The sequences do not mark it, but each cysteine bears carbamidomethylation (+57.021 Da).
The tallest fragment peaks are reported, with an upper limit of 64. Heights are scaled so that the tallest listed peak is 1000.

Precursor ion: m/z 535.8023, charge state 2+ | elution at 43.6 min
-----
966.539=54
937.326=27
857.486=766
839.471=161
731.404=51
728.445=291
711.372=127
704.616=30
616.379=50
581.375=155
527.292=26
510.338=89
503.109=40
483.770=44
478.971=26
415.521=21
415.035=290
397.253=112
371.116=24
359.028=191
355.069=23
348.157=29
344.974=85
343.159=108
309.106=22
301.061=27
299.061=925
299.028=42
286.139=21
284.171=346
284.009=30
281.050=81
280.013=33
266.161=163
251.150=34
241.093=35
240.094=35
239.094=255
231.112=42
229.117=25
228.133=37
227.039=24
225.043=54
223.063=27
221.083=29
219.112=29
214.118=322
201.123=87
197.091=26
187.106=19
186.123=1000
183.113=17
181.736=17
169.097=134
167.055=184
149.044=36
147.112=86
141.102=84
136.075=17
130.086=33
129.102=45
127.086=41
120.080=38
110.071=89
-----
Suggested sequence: NVEFALIHK [confident]
PTMs: none | Formula: C50H79N13O13 | Precursor error: -1.9 ppm | Backbone bonds with an ion: 7 of 8 | From protein: Ribose-phosphate pyrophosphokinase 2 (PRPS2, P11908) | Taxon: Homo sapiens | Order taken from the database: N1-V2
Marked peaks: 110.071 (imm(H)); 120.080 (imm(F)); 129.102 (y1-H2O); 130.086 (y1-NH3); 147.112 (y1); 186.123 (a2); 197.091 (b2-NH3); 201.123 (int. VE-CO); 214.118 (b2); 219.112 (int. FA); 229.117 (int. VE); 251.150 (int. IH); 266.161 (y2-H2O); 284.171 (y2); 343.159 (b3); 348.157 (int. EFA); 397.253 (y3); 510.338 (y4); 527.292 (precursor-NH3^2+); 581.375 (y5); 728.445 (y6); 839.471 (y7-H2O); 857.486 (y7)

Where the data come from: The sample derives from Homo sapiens. The data were collected using HCD fragmentation.